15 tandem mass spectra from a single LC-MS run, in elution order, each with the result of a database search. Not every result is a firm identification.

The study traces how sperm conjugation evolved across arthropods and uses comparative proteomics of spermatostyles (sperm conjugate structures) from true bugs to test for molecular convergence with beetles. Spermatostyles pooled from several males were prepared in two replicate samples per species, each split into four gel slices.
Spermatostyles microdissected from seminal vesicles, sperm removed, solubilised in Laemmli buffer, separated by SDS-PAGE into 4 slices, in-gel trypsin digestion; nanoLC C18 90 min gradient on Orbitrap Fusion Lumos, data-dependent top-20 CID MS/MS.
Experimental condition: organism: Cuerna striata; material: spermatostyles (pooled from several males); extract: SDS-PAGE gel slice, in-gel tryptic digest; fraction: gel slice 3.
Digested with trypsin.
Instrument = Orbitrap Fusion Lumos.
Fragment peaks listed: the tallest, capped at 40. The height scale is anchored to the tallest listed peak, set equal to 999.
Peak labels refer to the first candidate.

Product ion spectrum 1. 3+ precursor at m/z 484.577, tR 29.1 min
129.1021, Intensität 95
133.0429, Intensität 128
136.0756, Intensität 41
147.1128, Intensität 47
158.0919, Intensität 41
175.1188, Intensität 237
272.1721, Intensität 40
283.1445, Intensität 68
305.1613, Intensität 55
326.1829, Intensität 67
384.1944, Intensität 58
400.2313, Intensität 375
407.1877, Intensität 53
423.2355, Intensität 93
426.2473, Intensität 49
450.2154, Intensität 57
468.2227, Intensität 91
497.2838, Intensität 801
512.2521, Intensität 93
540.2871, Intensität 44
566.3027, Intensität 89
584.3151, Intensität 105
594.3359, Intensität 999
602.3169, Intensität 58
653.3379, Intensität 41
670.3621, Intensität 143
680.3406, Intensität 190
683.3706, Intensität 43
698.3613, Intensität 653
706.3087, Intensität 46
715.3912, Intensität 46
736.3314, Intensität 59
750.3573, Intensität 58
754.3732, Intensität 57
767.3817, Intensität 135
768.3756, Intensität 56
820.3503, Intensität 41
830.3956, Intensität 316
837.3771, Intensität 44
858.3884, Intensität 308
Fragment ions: none made
Top hit: not identified

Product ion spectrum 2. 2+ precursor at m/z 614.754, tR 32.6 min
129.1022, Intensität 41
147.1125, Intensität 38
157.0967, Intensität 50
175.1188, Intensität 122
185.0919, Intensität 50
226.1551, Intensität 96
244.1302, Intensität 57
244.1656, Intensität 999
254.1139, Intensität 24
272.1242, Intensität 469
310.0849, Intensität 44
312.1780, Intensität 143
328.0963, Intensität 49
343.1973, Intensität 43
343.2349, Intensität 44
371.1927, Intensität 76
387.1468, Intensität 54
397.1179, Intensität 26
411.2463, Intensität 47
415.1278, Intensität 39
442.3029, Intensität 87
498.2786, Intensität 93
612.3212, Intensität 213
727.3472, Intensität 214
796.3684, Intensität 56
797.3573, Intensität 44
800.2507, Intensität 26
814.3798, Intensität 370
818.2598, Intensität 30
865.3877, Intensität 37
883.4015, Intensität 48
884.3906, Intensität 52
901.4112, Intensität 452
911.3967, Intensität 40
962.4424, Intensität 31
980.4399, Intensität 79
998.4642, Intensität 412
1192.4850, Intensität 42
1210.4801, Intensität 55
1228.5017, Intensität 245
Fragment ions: y(1) (175.1188); y(2) (312.1780); y(3) (411.2463); y(4) (498.2786); y(5) (612.3212); y(6) (727.3472); y(7) (814.3798); y(8) (901.4112); y(9) (998.4642); b(3) (328.0963); b(4) (415.1278); b(8) (818.2598); y(7)-H2O (796.3684); y(7)-NH3 (797.3573); y(8)-H2O (883.4015); y(8)-NH3 (884.3906); b(3)-H2O (310.0849); b(4)-H2O (397.1179); b(8)-H2O (800.2507); p (1228.5017); int SP-CO (157.0967); int SP (185.0919); int SPS-H2O (254.1139); int SPS (272.1242)
Top hit: C[+39.9949]SPSSDNSVHR, 75%

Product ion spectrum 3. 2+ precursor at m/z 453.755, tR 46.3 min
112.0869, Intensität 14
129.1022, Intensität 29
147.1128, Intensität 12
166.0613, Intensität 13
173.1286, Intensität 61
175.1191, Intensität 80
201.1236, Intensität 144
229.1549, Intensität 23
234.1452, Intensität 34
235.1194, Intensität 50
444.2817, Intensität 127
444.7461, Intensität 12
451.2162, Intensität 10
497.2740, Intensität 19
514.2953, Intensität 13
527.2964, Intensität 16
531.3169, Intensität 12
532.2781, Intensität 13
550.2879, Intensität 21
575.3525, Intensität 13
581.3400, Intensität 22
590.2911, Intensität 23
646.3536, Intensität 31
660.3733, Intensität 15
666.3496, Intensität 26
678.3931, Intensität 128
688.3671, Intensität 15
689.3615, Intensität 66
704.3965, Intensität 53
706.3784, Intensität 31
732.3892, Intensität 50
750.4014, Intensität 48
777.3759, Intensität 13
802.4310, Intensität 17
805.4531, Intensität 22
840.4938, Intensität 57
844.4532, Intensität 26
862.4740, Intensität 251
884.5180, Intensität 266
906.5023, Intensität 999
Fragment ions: y(1) (147.1128); y(2) (234.1452); y(4) (444.2817); y(5) (581.3400); y(6) (678.3931); y(1)-H2O (129.1022); a(2) (201.1236); p-H2O++ (444.7461); p (906.5023)
Top hit: DIPHPLSK, 90%
Matched intensity: 52%
Cleavages seen: 5 of 7

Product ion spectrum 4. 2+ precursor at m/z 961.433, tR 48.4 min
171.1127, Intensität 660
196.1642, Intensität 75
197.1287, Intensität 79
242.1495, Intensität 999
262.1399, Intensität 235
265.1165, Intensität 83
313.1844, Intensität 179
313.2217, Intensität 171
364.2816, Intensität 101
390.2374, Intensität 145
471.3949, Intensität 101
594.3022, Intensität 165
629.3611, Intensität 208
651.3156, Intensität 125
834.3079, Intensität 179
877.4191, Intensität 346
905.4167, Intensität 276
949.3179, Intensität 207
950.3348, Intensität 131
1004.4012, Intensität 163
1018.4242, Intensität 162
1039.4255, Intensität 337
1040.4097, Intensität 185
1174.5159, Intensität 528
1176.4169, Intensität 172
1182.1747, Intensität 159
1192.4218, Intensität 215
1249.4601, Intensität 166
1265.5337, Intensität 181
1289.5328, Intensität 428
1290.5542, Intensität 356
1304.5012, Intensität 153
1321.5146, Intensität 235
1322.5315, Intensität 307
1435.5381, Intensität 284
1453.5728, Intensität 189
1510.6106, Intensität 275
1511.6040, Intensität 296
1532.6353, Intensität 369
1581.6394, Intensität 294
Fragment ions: y(2) (262.1399); y(3) (390.2374); y(9) (1039.4255); y(11) (1265.5337); y(12) (1322.5315); y(13) (1453.5728); y(14) (1510.6106); y(15) (1581.6394); b(2) (171.1127); b(3) (242.1495); b(13) (1174.5159); b(14) (1289.5328); b(16) (1532.6353); y(14) iso1 (1511.6040)
Top hit: AVAVAGMGPEPGDDQDKDK with a sodium ion in place of a proton (+21.982 Da); the site is not settled, 90%

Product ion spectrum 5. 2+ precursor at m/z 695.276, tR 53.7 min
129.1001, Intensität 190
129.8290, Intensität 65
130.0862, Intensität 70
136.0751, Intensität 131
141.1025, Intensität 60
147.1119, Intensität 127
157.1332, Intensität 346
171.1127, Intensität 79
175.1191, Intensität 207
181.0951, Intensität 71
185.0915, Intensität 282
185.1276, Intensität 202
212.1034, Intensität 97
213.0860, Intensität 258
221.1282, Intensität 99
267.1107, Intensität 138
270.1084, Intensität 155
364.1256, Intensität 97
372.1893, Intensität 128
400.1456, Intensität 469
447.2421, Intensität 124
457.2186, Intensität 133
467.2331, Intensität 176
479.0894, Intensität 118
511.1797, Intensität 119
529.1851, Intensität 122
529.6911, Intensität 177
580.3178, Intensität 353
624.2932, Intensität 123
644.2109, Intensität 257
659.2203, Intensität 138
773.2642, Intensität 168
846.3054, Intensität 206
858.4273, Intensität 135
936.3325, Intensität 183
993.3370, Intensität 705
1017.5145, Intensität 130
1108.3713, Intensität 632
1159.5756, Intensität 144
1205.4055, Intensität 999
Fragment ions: y(3) (400.1456); y(4) (529.1851); y(5) (644.2109); y(6) (773.2642); y(7) (936.3325); y(8) (993.3370); y(9) (1108.3713); y(10) (1205.4055); b(2) (185.1276); y(4)-H2O (511.1797); a(2) (157.1332); int PD-CO (185.0915); int PD (213.0860); int PDG (270.1084); Imm-Y (136.0751)
Top hit: ALPDGYEDEHDE, 99%
Matched intensity: 60%
Cleavages seen: 8 of 11

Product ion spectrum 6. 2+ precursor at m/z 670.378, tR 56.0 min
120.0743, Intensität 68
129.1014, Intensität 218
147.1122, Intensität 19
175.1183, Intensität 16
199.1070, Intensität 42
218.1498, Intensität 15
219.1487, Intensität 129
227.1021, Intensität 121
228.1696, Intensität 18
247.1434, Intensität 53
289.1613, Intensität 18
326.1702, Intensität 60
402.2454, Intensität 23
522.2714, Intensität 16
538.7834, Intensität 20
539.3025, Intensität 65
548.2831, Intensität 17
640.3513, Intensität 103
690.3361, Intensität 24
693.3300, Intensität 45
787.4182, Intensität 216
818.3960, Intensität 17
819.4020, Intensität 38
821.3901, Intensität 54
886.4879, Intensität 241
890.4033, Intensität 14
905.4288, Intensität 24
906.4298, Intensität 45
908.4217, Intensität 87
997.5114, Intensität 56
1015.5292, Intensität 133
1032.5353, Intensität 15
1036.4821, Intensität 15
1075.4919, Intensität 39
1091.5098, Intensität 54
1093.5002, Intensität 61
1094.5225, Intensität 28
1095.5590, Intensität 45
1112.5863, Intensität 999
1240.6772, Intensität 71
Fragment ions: y(1) (175.1183); y(2) (289.1613); y(3) (402.2454); y(4) (539.3025); y(5) (640.3513); y(6) (787.4182); y(7) (886.4879); y(8) (1015.5292); y(9) (1112.5863); y(10) (1240.6772); b(2) (228.1696); y(8)-H2O (997.5114); y(9)-NH3 (1095.5590); y(9)-NH3++ (548.2831); int PE-CO (199.1070); int VF-CO (219.1487); int PE (227.1021); int VF (247.1434); int PEV (326.1702)
Top hit: VKPEVFTHINR, 99%
Matched intensity: 73%
Cleavages seen: 10 of 10

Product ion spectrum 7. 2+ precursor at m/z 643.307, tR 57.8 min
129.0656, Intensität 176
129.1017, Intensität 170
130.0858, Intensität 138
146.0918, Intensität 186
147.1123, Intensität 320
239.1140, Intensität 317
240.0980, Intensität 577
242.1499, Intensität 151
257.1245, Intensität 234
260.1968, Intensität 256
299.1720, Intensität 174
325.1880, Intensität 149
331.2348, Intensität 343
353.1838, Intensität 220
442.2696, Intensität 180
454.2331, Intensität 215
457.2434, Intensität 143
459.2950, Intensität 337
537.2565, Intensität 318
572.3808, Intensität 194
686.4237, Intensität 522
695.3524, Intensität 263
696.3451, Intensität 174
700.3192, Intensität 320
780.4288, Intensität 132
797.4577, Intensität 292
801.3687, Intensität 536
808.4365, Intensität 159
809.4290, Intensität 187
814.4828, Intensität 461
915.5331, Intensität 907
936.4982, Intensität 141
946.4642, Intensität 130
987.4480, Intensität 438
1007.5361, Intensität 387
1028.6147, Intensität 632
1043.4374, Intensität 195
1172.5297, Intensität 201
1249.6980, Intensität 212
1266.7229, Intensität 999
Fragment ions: none made
Top hit: none found

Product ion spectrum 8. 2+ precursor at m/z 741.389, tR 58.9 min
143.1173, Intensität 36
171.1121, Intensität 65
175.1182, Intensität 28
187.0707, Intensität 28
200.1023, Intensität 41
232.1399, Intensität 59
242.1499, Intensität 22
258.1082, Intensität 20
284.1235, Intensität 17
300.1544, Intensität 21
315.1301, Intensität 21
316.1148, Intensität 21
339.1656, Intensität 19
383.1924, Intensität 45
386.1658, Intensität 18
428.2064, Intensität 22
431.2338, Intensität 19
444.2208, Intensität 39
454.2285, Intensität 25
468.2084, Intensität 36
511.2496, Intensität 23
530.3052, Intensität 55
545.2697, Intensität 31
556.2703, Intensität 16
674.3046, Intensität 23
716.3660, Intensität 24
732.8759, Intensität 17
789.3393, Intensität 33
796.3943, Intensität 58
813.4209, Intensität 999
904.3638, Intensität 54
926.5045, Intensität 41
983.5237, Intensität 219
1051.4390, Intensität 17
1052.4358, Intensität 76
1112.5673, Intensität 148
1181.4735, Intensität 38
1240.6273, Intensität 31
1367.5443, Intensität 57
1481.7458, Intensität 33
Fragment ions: y(1) (175.1182); y(3) (431.2338); y(4) (530.3052); y(6) (716.3660); y(7) (813.4209); y(8) (926.5045); y(9) (983.5237); y(10) (1112.5673); y(11) (1240.6273); b(2) (171.1121); b(3) (242.1499); b(6) (556.2703); y(7)-NH3 (796.3943); a(2) (143.1173); p-NH3++ (732.8759); int EG (187.0707); int AQ (200.1023); int QE (258.1082); int PGE (284.1235); int EGI (300.1544); int QEG (315.1301); int PGEV (383.1924); int AQEG (386.1658); int PGEVQ (511.2496)
Top hit: GLAQEGIPGEVQQR, 99%
Matched intensity: 78%
Cleavages seen: 10 of 13

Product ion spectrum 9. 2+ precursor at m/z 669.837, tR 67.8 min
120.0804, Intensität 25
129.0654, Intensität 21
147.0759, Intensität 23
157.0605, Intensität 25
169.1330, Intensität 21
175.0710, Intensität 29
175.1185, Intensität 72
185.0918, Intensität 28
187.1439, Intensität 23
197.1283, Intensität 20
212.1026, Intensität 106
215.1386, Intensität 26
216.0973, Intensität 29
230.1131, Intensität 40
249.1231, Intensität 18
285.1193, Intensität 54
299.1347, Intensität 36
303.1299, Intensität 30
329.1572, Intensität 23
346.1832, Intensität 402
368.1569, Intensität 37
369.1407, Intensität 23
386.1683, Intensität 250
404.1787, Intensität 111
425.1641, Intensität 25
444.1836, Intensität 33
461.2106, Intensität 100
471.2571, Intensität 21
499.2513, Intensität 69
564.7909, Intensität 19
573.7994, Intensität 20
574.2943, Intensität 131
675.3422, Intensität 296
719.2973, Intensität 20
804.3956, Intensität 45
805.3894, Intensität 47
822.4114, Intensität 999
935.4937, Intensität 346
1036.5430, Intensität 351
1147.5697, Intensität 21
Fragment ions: y(1) (175.1185); y(3) (346.1832); y(4) (461.2106); y(5) (574.2943); y(6) (675.3422); y(7) (822.4114); y(8) (935.4937); y(9) (1036.5430); b(3) (303.1299); b(4) (404.1787); y(3)-NH3 (329.1572); y(4)-NH3 (444.1836); y(7)-H2O (804.3956); y(7)-NH3 (805.3894); b(3)-H2O (285.1193); b(4)-H2O (386.1683); b(5)-H2O (499.2513); int TI-CO (187.1439); int TI-H2O (197.1283); int TI (215.1386); int FT (249.1231); Imm-F (120.0804)
Top hit: [+57.0215]-SGTTIFTIDGNR, 70%

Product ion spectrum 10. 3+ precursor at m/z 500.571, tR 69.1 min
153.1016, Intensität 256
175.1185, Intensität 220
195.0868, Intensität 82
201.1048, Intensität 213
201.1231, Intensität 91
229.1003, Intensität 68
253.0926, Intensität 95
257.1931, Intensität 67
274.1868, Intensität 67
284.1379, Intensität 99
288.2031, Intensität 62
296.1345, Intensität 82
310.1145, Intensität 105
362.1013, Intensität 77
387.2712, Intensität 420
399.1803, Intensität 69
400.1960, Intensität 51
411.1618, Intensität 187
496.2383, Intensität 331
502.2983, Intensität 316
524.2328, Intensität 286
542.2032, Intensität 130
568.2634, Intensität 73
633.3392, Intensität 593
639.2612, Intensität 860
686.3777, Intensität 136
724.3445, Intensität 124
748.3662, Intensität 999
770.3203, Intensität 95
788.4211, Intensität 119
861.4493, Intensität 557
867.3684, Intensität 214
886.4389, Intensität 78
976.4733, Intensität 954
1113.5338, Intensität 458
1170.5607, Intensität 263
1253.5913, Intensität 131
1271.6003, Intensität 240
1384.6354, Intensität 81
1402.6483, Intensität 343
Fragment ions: y(1) (175.1185); y(2) (274.1868); y(3) (387.2712); y(4) (502.2983); y(5) (633.3392); y(6) (748.3662); y(7) (861.4493); y(8) (976.4733); y(9) (1113.5338); y(10) (1170.5607); y(11) (1271.6003); y(12) (1402.6483); b(2) (229.1003); b(5) (524.2328); b(6) (639.2612); b(8) (867.3684); y(11)-H2O (1253.5913); y(12)-H2O (1384.6354); a(2) (201.1048); int GH (195.0868); int HD (253.0926); int TGH (296.1345); int GHD (310.1145); int DMD (362.1013); int TGHD (411.1618)
Top hit: PMTGHDIDMDLVR, 99%
Matched intensity: 82%
Cleavages seen: 12 of 12

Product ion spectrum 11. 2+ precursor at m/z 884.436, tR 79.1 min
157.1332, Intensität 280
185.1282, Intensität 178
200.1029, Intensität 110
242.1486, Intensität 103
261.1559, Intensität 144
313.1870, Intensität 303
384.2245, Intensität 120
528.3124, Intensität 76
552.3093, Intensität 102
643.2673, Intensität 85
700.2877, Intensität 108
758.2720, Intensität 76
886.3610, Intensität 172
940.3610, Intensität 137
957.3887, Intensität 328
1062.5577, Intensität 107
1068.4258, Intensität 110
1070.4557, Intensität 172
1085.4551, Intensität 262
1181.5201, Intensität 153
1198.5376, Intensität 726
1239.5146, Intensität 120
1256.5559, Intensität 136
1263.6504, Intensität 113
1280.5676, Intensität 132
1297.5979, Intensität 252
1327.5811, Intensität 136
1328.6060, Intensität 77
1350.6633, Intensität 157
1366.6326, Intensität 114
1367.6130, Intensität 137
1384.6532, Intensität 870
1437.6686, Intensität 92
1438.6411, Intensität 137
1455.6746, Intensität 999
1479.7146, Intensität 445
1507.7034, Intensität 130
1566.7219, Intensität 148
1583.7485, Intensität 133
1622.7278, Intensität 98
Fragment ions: y(2) (261.1559); y(6) (643.2673); y(7) (700.2877); y(8) (886.3610); y(9) (957.3887); y(10) (1085.4551); y(11) (1198.5376); y(12) (1297.5979); y(13) (1384.6532); y(14) (1455.6746); y(15) (1583.7485); b(2) (185.1282); b(3) (313.1870); b(4) (384.2245); b(15) (1507.7034); y(9)-NH3 (940.3610); y(10)-NH3 (1068.4258); y(11)-NH3 (1181.5201); y(12)-NH3 (1280.5676); y(13)-H2O (1366.6326); y(13)-NH3 (1367.6130); y(14)-H2O (1437.6686); y(14)-NH3 (1438.6411); y(15)-NH3 (1566.7219); b(6)-H2O (552.3093); a(2) (157.1332); a(15) (1479.7146); int QA (200.1029); int LQ (242.1486)
Top hit: ALQASVLQAWGGSSENK with a sodium ion in place of a proton (+21.982 Da); the site is not settled, 90%

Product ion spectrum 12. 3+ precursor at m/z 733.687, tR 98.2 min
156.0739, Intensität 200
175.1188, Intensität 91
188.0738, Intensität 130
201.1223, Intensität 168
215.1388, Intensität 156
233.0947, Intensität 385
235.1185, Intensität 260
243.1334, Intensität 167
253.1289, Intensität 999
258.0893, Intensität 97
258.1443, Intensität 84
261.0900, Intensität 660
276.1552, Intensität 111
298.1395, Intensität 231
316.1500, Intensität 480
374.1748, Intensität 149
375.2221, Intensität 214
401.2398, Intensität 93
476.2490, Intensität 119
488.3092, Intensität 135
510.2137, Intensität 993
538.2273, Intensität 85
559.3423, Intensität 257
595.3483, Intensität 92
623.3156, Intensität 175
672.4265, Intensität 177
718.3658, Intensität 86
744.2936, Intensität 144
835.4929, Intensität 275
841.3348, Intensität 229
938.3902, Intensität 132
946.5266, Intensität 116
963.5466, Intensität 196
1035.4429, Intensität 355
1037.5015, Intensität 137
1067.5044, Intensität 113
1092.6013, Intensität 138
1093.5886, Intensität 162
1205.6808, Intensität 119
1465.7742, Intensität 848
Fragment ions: y(1) (156.0739); y(2) (253.1289); y(4) (510.2137); b(2) (201.1223); b(3) (316.1500); y(2)-H2O (235.1185); b(3)-H2O (298.1395)
Top hit: LSDLPPPPPMDTSDLIPC[+57.0215]PH, 90%
Matched intensity: 34%
Cleavages seen: 5 of 19

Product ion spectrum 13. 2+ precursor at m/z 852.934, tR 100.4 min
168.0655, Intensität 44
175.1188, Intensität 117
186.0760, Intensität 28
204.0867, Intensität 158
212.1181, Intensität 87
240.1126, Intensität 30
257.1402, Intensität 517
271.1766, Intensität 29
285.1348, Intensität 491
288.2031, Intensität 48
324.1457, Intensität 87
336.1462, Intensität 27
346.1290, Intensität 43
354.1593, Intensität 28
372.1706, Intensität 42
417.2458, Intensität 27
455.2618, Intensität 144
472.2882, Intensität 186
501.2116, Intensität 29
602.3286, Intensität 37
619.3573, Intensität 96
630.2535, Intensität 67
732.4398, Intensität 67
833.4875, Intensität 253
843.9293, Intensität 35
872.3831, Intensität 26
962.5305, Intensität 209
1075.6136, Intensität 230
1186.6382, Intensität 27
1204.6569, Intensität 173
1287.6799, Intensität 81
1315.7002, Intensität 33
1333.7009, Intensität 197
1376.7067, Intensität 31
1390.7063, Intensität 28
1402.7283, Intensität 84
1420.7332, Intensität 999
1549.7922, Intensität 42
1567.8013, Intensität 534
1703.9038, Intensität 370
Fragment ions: y(1) (175.1188); y(2) (288.2031); y(4) (472.2882); y(5) (619.3573); y(6) (732.4398); y(7) (833.4875); y(7)++ (417.2458); y(8) (962.5305); y(9) (1075.6136); y(10) (1204.6569); y(11) (1333.7009); y(12) (1420.7332); y(13) (1567.8013); b(2) (285.1348); b(3) (372.1706); b(4) (501.2116); b(5) (630.2535); b(7) (872.3831); y(2)-NH3 (271.1766); y(4)-NH3 (455.2618); y(5)-NH3 (602.3286); y(10)-H2O (1186.6382); y(11)-H2O (1315.7002); y(12)-H2O (1402.7283); y(13)-H2O (1549.7922); b(3)-H2O (354.1593); a(2) (257.1402); p-H2O++ (843.9293)
Top hit: HFSEELETLFPSIR, 75%

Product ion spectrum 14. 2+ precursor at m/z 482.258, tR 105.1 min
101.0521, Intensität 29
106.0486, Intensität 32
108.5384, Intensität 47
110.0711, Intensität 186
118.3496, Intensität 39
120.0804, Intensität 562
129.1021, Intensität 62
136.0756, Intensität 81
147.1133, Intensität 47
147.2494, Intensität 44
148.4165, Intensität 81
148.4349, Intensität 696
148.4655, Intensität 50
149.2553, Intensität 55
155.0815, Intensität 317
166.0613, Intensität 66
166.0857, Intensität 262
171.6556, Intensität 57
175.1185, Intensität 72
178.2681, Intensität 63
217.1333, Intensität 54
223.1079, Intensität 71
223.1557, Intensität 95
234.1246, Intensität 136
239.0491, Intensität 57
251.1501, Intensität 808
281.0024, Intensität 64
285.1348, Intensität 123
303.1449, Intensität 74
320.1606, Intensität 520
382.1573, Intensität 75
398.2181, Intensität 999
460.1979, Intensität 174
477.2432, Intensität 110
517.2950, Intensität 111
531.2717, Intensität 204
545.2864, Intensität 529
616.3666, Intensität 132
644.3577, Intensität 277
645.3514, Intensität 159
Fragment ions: y(1) (166.0857); y(2) (223.1079); y(3) (320.1606); b(2) (251.1501); b(3) (398.2181); b(4) (545.2864); b(5) (644.3577); a(2) (223.1557); a(4) (517.2950); int PG (155.0815); int HF (285.1348); int HFFV (531.2717); Imm-H (110.0711); Imm-F (120.0804)
Top hit: LHFFVPGF, 99%
Matched intensity: 66%
Cleavages seen: 6 of 7

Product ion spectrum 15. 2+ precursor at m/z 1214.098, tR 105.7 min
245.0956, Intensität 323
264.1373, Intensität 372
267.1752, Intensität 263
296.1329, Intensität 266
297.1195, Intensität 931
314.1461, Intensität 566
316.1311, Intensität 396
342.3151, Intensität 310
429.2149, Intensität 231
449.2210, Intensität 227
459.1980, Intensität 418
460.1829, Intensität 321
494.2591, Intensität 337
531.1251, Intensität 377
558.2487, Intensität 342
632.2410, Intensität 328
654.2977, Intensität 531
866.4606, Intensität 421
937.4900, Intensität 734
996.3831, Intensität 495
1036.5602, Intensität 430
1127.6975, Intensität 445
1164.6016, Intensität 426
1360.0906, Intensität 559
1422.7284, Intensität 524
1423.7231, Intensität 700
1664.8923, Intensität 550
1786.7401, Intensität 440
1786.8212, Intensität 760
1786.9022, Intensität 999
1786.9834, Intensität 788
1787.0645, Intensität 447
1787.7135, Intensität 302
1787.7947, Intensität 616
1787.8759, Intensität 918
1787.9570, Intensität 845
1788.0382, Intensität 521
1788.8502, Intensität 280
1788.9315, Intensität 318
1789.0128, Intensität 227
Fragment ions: y(5) (654.2977); y(7) (866.4606); y(8) (937.4900); y(9) (1036.5602); y(10) (1164.6016); y(12) (1422.7284); b(3) (314.1461); b(3)-H2O (296.1329); b(3)-NH3 (297.1195); b(4)-H2O (459.1980); b(4)-NH3 (460.1829); int PM[+15.9949]A (316.1311); int PM[+15.9949]AI (429.2149); y(12) iso1 (1423.7231)
Top hit: QGQYVPM[+15.9949]AIEEQVAVIYC[+57.0215]GVR at M+1, 90%
Matched intensity: 36%
Cleavages seen: 7 of 20